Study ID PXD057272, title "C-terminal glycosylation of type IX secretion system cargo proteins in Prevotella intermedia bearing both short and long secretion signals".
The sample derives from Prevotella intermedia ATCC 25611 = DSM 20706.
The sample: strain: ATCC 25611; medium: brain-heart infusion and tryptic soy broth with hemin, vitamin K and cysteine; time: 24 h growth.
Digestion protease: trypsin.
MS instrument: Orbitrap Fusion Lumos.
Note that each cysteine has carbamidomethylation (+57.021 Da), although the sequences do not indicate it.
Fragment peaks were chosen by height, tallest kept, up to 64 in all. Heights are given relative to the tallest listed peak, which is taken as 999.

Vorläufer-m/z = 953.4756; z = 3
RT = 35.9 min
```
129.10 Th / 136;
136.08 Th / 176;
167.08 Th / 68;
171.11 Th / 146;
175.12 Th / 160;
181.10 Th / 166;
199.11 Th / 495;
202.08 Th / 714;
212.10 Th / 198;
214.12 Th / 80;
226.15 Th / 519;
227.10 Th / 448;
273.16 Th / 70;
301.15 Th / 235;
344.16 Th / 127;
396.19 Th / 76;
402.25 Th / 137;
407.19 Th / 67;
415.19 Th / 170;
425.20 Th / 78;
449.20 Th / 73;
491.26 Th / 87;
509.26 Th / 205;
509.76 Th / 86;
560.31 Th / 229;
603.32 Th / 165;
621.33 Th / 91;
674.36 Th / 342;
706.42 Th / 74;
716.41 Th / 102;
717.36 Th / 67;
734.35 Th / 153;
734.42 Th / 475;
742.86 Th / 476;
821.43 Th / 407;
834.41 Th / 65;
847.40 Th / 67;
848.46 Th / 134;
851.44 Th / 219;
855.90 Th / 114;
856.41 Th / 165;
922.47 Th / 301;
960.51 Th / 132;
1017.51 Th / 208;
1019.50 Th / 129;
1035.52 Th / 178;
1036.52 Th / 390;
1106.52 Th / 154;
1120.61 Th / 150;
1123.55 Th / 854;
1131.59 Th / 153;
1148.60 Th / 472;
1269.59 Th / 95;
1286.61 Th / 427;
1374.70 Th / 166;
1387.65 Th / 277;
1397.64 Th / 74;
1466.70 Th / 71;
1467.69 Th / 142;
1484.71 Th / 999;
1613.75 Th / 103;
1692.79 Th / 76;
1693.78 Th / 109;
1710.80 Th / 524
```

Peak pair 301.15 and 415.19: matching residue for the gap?
The distance between the peaks is 114.04, which fits the residue mass of asparagine (N), 114.04.

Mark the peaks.
1484.71 y14
1123.55 y11
202.08 b2
1710.80 y16
226.15 internal PK
199.11 internal PT
742.86 y14^2+
1148.60 b11
227.10 internal PE
1286.61 y12
821.43 y8
1036.52 y10
674.36 y7
922.47 y9
1387.65 y13
301.15 b3
560.31 y6
851.44 b8
1017.51 b10-18
212.10 internal NP
1035.52 b10
136.08 Y immonium
415.19 b4
181.10 internal PT-18
1374.70 b13
856.41 y16^2+ isotope
175.12 y1
1106.52 y11-17
1131.59 b11-17
734.35 y14-17^2+
1120.61 a11
171.11 internal GI
1467.69 y14-17
402.25 y4
1019.50 b19^2+
855.90 y16^2+
1693.78 y16-17
1613.75 y15
1269.59 y12-17
621.33 internal PKPNPS
214.12 internal NV
425.20 internal PEPT
396.19 internal PNPS
1692.79 y16-18
449.20 internal PTYS
1466.70 y14-18
273.16 a3
847.40 y16-17^2+
834.41 b8-17

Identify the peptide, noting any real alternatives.
SNVNPKPNPSLPEPTYSNTFNGTGGIR
Certainty: 99%

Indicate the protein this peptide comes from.
Outer membrane protein (CTM50_03145, A0A2D3NAY9), residues 135 to 161 (other genes whose proteins hold it: 11).

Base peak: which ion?
Ion y14 is the peak at m/z 1484.71: the last 14 residues (PTYSNTFNGTGGIR), charge 1+.

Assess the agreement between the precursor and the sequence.
The computed m/z is 953.4738; the error is therefore +1.9 ppm.